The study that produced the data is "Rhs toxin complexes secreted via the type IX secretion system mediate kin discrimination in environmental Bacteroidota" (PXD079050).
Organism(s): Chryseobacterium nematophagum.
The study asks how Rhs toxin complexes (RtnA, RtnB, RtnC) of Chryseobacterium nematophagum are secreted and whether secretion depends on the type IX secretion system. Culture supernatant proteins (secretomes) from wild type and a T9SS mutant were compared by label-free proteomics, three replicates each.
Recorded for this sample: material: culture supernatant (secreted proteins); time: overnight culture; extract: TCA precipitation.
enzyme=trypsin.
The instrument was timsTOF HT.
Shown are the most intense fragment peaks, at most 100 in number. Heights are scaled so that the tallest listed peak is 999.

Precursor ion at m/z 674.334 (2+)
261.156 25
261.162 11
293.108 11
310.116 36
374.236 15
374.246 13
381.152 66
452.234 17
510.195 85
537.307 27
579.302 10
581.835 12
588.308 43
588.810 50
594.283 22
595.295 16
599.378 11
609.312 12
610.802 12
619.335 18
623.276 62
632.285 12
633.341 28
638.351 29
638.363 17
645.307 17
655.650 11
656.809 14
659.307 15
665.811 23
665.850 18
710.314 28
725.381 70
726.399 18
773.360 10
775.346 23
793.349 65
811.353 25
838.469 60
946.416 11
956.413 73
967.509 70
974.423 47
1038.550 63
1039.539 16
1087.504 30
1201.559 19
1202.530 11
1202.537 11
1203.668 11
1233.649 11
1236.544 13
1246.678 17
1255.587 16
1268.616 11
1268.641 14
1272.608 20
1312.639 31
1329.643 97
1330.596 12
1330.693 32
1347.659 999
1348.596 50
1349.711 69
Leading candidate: GDHAEISTYLNK - 0.99
Modifications: none; Molecular formula: C58H90N16O21; Explained intensity: 73%; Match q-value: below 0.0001
Peaks accounted for: 1347.659 (parent) | 510.195 (b_5) | 956.413 (b_9-H2O) | 725.381 (y_6) | 967.509 (y_8) | 381.152 (b_4) | 793.349 (b_8-H2O) | 1038.550 (y_9) | 623.276 (b_6) | 838.469 (y_7) | 588.810 (y_10 2+ isotope) | 974.423 (b_9) | 588.308 (y_10 2+) | 310.116 (b_3) | 1087.504 (b_10) | 638.351 (y_5) | 710.314 (b_7) | 537.307 (y_4) | 811.353 (b_8) | 261.156 (y_2) | 665.811 (parent-NH3 2+) | 1272.608 (y_11-H2O) | 1201.559 (b_11) | 374.236 (y_3) | 579.302 (y_10-H2O 2+)